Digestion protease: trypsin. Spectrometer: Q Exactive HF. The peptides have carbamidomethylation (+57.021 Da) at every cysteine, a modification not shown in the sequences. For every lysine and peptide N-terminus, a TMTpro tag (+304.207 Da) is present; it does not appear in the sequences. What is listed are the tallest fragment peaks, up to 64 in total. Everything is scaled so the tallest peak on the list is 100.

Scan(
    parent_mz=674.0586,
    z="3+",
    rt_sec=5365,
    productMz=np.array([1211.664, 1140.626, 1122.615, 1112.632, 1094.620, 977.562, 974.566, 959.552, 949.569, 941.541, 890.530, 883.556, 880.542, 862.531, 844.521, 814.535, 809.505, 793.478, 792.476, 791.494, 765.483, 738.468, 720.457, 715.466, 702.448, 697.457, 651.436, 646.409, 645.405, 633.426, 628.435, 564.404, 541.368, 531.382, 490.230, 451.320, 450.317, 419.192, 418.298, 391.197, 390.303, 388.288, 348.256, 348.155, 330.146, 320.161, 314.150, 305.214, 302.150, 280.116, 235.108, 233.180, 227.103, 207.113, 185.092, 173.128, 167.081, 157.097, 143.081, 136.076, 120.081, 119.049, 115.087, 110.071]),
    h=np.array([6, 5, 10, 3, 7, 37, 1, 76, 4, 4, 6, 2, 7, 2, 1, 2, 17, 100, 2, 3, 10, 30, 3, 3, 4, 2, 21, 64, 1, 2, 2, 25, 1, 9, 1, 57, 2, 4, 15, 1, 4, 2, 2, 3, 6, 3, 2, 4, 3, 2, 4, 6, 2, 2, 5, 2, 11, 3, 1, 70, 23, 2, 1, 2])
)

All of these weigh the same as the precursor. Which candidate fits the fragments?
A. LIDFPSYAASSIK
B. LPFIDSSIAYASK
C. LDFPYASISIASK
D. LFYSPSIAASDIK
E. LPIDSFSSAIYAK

Final answer: A, LIDFPSYAASSIK. Looking at matched b and y ions, we get 14 for A, 4 for B, 4 for C, 4 for D and 4 for E.

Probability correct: 99%
Ion assignments:
ion	m/z
internal AA-CO	115.087
immonium F	120.081
immonium Y	136.076
internal AA	143.081
internal PS-CO	157.097
internal PS-H2O	167.081
internal PS	185.092
internal YA-CO	207.113
internal YA	235.108
tag ion	305.214
internal PSY-H2O	330.146
internal PSY	348.155
a1	390.303
b1	418.298
internal PSYA	419.192
y1	451.320
internal PSYAA	490.230
b2	531.382
y2	564.404
y3-H2O	633.426
b3	646.409
y3	651.436
y4-H2O	720.457
y4	738.468
a4	765.483
y5-H2O	791.494
y5-NH3	792.476
b4	793.478
y5	809.505
y6-H2O	862.531
y6	880.542
b5	890.530
a6	949.569
b6-H2O	959.552
b6	977.562
y8-H2O	1112.632
b7-H2O	1122.615
b7	1140.626
b8	1211.664